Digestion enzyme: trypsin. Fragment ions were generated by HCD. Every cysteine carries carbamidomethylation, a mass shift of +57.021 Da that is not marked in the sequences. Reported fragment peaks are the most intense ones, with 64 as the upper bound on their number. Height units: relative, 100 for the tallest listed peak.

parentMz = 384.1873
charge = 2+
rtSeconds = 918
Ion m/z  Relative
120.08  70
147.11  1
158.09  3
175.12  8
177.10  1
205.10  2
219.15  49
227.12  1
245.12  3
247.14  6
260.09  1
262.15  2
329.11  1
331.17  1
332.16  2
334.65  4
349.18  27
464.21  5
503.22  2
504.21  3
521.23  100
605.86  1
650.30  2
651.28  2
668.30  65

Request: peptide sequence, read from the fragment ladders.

With a charge of 2+, the precursor at m/z 384.1873 amounts to 766.360 Da as a neutral molecule.

y ladder, read from the C-terminal end, beginning with water plus a proton (19.018):
y1 175.12: +156.10 = R
y2 262.15: +87.03 = S
y3 349.18: +87.03 = S
y4 464.21: +115.03 = D
y5 521.23: +57.02 = G
y6 668.30: +147.07 = F
Beyond the last y ion, up to the whole peptide (MH+): 99.07 = V

The spectrum matches VFGDSSR, whose calculated mass is 766.361 Da.

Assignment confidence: confident
Annotated peaks: imm(F) 120.08; y1-NH3 158.09; y1 175.12; internal FG-CO 177.10; internal FG 205.10; a2 219.15; y2-NH3 245.12; b2 247.14; internal GDS 260.09; y2 262.15; y3-H2O 331.17; y3-NH3 332.16; y6^2+ 334.65; y3 349.18; y4 464.21; y5-H2O 503.22; y5-NH3 504.21; y5 521.23; y6-NH3 651.28; y6 668.30